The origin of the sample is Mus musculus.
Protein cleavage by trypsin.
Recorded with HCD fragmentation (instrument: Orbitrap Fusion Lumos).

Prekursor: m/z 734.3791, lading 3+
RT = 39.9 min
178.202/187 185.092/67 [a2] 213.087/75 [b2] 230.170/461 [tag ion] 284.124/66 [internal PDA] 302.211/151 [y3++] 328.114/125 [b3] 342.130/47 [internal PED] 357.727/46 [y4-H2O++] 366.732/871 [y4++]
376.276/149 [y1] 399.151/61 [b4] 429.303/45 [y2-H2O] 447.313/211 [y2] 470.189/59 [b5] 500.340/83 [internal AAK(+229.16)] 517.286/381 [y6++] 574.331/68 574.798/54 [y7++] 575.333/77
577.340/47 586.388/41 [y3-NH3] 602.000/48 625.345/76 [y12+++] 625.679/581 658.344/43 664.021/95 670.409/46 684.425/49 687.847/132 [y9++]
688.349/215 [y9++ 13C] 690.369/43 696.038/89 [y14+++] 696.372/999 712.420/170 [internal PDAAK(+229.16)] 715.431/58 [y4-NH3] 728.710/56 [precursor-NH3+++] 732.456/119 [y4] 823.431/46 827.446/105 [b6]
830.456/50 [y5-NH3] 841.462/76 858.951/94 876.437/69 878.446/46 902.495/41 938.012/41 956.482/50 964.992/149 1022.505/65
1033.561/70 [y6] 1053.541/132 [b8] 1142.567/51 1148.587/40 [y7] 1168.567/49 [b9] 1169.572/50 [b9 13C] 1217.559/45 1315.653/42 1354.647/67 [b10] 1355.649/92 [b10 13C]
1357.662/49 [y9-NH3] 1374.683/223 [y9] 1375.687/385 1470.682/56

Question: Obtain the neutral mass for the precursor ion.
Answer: 2200.115 Da, obtained as 3 × (m/z − 1.00728).

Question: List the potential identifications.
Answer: {"DPDAAK(+229.16)PEDWDERAK(+229.16)": "secure"}